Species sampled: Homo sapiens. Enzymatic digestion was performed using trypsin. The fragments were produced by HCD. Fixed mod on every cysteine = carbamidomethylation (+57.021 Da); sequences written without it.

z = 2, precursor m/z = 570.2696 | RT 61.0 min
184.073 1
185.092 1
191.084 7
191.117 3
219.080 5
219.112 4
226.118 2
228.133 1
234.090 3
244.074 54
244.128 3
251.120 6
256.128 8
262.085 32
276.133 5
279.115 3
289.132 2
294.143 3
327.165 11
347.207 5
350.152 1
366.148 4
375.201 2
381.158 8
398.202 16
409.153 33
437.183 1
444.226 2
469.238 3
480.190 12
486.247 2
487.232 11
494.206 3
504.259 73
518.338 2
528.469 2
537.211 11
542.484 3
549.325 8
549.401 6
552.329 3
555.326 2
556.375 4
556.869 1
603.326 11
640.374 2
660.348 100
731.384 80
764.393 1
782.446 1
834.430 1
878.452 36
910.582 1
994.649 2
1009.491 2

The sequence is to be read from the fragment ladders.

The precursor ion at m/z 570.2696 carries charge 2+, so its neutral mass is 1138.525 Da.

From a start of water plus a proton (19.018), the y ions read from the C-terminal end:
y(n) 504.259: +485.241 = a stretch that the mass alone does not identify
y(n) 603.326: +99.067 = V
y(n) 660.348: +57.022 = G
y(n) 731.384: +71.036 = A
y(n) 878.452: +147.068 = F
y(n) 1009.491: +131.039 = M
Taking the last y ion from MH+ leaves 130.04 = S with the terminal +43.01

b series, N-terminal residue first, counted from a proton (1.007):
b2 262.085: +261.078 = a gap that could be C(+57.02) + T, or M(+15.99) + N
b3 409.153: +147.068 = F
b4 480.190: +71.037 = A
b5 537.211: +57.021 = G

That gives [+43.0058]-SMFAGV<485.241>; these steps do not settle the rest.

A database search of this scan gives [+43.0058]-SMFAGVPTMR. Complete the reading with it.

PTMR accounts for the 485.241 gap (calc. 485.242).
Its calculated mass is 1138.526 Da, and the precursor gives 1138.525.

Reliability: secure
Assigned peaks: int(FA-CO) 191.117, int(FA) 219.112, int(AGV) 228.133, a2 234.090, b2-H2O 244.074, int(MF-CO) 251.120, b2 262.085, int(FAG) 276.133, int(MF) 279.115, y2-NH3 289.132, int(MFA) 350.152, int(FAGV) 375.201, a3 381.158, b3 409.153, b4 480.190, y4-H2O 486.247, y4-NH3 487.232, y4 504.259, b5 537.211, y5 603.326, y6 660.348, y7 731.384, y8 878.452, y9 1009.491